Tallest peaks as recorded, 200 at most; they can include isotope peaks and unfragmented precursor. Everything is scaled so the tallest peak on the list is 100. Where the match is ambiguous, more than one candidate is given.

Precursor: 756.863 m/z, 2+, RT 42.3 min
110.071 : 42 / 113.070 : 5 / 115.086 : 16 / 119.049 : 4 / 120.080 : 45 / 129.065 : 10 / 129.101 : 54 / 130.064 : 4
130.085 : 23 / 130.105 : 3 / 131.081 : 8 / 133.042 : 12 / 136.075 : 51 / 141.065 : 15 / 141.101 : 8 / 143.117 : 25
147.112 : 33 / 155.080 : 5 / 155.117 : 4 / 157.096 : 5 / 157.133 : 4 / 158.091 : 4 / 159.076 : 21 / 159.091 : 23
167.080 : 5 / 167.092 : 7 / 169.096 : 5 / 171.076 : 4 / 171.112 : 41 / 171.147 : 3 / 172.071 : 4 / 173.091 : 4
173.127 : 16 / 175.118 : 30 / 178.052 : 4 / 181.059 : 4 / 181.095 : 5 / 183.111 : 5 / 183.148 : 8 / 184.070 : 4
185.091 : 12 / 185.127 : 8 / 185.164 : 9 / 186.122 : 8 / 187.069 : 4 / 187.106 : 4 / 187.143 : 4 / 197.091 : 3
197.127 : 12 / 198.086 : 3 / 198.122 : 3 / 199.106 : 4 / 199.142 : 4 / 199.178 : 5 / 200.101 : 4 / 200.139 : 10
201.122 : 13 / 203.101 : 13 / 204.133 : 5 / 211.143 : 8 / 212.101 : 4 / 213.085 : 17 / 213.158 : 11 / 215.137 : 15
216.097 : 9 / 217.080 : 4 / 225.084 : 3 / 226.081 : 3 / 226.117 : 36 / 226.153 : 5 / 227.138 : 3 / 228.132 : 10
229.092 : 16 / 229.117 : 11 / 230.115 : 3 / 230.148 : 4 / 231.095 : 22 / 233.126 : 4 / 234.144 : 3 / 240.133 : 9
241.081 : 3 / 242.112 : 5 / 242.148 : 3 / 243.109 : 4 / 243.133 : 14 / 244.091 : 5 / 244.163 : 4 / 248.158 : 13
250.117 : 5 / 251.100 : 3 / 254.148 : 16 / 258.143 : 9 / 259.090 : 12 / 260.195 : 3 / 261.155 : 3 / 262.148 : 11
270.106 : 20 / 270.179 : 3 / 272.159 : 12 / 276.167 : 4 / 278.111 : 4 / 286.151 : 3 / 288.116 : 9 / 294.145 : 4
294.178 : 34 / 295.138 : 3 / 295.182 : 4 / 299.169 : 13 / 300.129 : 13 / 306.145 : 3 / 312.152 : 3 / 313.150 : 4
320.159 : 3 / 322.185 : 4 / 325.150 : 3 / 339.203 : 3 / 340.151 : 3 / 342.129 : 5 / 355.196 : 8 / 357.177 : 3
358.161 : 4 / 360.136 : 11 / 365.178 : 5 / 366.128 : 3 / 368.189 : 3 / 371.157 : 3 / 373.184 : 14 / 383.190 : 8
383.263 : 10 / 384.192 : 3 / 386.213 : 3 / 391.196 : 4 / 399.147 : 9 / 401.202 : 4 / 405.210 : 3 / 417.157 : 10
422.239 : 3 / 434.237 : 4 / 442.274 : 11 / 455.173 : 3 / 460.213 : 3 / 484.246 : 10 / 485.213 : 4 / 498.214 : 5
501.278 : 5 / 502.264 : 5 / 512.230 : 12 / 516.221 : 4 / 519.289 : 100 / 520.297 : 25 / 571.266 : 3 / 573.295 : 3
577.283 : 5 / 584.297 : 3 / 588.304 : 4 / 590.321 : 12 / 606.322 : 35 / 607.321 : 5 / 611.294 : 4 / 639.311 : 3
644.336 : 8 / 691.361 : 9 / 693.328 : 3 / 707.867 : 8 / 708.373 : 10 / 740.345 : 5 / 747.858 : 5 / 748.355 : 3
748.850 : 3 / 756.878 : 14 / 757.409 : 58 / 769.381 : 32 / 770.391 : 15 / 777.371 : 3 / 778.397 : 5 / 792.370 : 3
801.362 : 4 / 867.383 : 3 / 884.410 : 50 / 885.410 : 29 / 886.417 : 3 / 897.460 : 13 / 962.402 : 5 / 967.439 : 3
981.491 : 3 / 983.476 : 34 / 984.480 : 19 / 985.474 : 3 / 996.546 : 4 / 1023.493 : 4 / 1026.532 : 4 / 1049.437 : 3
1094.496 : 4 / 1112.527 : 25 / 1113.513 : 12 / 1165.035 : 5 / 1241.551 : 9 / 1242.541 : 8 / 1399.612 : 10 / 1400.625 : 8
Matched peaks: 147.112 y1, 294.178 y2, 422.239 y3, 519.289 y4, 606.322 y5, 769.381 y6, 884.410 y7, 983.476 y8, 1112.527 y9, 1241.551 y10, 1399.612 y12, 171.112 b2, 272.159 b3, 401.202 b4, 129.101 y1-H2O, 130.085 y1-NH3, 276.167 y2-H2O, 405.210 y3-NH3, 501.278 y4-H2O, 502.264 y4-NH3, 588.304 y5-H2O, 867.383 y7-NH3, 1094.496 y9-H2O, 254.148 b3-H2O, 383.190 b4-H2O, 512.230 b5-H2O, 611.294 b6-H2O, 143.117 a2, 244.163 a3, 747.858 precursor-H2O++, 131.081 int(GT-CO), 141.065 int(GT-H2O), 157.096 int(SP-CO), 159.076 int(GT), 167.080 int(SP-H2O), 185.091 int(SP), 198.122 int(PQ-CO), 201.122 int(EV-CO), 203.101 int(TE-CO), 213.085 int(TE-H2O), 226.117 int(PQ), 229.117 int(EV), 231.095 int(TE), 241.081 int(EE-H2O), 251.100 int(YS), 259.090 int(EE), 270.106 int(GTE-H2O), 288.116 int(GTE), 295.138 int(SPQ-H2O), 313.150 int(SPQ), 340.151 int(EEV-H2O), 342.129 int(TEE-H2O), 358.161 int(EEV), 360.136 int(TEE), 366.128 int(DYS), 373.184 int(PQF), 417.157 int(GTEE), 460.213 int(SPQF), 120.080 F immonium, 136.075 Y immonium, 130.105 y1-H2O M+1, 295.182 y2 M+1, 384.192 b4-H2O M+1, 520.297 y4 M+1, 607.321 y5 M+1, 748.355 precursor-H2O++ M+1, 770.391 y6 M+1, 885.410 y7 M+1, 886.417 y7 M+2, 984.480 y8 M+1, 985.474 y8 M+2, 1400.625 y12 M+1
Leading candidate: IGTEEVDYSPQFK (0.99)
Molecular formula: C68H101N15O24 | Bonds covered: 12 of 12 | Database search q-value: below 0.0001 | Observed mass: 1511.711 Da

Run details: The biological source of the sample is Phaeodactylum tricornutum. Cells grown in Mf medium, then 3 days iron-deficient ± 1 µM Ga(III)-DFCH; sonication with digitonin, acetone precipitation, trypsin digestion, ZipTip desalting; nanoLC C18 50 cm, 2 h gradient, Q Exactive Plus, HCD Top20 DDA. The sample: material: cells. The protease here was trypsin. Data acquired on Q Exactive Plus.